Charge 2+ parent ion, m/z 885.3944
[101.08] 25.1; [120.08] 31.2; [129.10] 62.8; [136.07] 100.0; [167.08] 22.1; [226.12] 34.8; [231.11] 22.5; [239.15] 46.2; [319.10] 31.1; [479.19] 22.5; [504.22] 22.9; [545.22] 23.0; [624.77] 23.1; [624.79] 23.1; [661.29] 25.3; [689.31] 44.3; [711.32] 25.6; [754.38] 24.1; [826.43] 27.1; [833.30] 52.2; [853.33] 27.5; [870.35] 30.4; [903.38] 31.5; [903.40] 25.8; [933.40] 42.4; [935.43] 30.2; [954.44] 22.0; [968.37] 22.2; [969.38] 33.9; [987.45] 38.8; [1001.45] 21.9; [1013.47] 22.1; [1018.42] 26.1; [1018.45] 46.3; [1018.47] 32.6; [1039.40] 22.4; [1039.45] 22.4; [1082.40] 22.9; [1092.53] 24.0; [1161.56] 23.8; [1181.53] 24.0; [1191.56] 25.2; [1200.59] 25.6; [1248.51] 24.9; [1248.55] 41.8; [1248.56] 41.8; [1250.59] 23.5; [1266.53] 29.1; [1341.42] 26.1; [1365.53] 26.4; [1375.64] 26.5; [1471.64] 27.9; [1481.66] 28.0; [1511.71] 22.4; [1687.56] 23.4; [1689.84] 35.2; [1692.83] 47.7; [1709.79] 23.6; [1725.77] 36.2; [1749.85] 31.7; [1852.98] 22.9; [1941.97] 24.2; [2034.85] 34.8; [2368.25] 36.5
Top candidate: FPTEADLEDFTEAAVD
Estimated probability: 90%
Calculated monoisotopic mass: 1768.7679 Da; Bonds covered: 4 of 15; Protein match: Amyloid beta precursor like protein 2 (APLP2, Q06481); Organism: Homo sapiens; Residues the ladder does not order: F1-D6, L7-E8, F10-T11, E12-D16
What each peak is: b11-18 (1248.55) | a1 (120.08) | b11 (1266.53) | b9 (1018.42) | b8 (903.40) | b6 (661.29) | y5 (504.22)

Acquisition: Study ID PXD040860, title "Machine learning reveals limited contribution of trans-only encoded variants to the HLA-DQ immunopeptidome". Origin (species): Homo sapiens. Recorded for this sample: run type: fraction series; strain: IHW09004; material: HLA-homozygous B lymphoblastoid cells; medium: RPMI with 15% fetal bovine serum and sodium pyruvate; extract: HLA-DQ-bound peptides (SPVL3 antibody affinity eluate); fraction: RP-HPLC fraction 25. Protease treatment was omitted before the peptides were measured. Data acquired on TripleTOF 5600.